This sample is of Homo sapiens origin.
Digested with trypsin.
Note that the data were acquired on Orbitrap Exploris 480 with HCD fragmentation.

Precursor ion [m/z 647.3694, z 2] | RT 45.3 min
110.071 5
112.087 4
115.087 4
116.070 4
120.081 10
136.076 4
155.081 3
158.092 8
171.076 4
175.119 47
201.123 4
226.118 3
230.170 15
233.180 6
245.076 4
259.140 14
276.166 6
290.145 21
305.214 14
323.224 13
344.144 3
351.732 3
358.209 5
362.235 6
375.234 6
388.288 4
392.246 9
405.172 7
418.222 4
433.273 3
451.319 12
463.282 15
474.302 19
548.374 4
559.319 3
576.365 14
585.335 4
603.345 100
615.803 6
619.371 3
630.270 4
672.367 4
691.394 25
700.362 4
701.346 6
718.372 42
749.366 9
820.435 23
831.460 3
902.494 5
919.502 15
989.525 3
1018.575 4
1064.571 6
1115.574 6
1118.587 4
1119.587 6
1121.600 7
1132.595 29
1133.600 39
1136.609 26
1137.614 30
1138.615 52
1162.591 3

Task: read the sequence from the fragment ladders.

With a charge of 2+, the precursor at m/z 647.3694 amounts to 1292.724 Da as a neutral molecule.

Reading from the C-terminal end, the y series starts at water plus a proton (19.018):
y1 175.119: +156.101 = R
y2 276.166: +101.047 = T
y3 375.234: +99.068 = V
y4 474.302: +99.068 = V
y5 603.345: +129.043 = E
y6 718.372: +115.027 = a mass that would fit D
y7 831.460: +113.088 = L/I
y8 902.494: +71.034 = A
How far from the last y ion to MH+? 391.24 = S with the terminal +304.21

Stepping through the b ions from the N-terminus, beginning from a proton (1.007):
b1 392.246: +391.239 = S with the terminal +304.21
b2 463.282: +71.036 = A
b3 576.365: +113.083 = L/I
b4 691.394: +115.029 = a mass that would fit D
b5 820.435: +129.041 = E
b6 919.502: +99.067 = V
b7 1018.575: +99.073 = V
Subtracting water and the last b ion from MH+: 257.15 = tentatively R + T, order unknown

Together the steps give (tmtpro)-SAL{115.029}EVVTR, with each open stretch written as its mass. Read L as L or I.

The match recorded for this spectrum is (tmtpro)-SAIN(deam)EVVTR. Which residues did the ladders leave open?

Gap 115.029 -> N(deam) (115.027)
The whole peptide comes to 1292.726 Da, against 1292.724 measured.

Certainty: confident
Matched peaks:
- y1, 175.12
- y2, 276.17
- y3, 375.23
- y4, 474.30
- y5, 603.35
- y6, 718.37
- y7, 831.46
- y8, 902.49
- b1, 392.25
- b2, 463.28
- b3, 576.37
- b4, 691.39
- b5, 820.44
- b6, 919.50
- b7, 1018.58
- y1-NH3, 158.09
- y2-NH3, 259.14
- y3-NH3, 358.21
- y5-H2O, 585.34
- y6-H2O, 700.36
- y6-NH3, 701.35
- a3, 548.37
- int. VT, 201.12
- int. N(deam)E, 245.08
- int. N(deam)EV, 344.14
- immonium R-NH3, 112.09
- cleaved tag, 305.21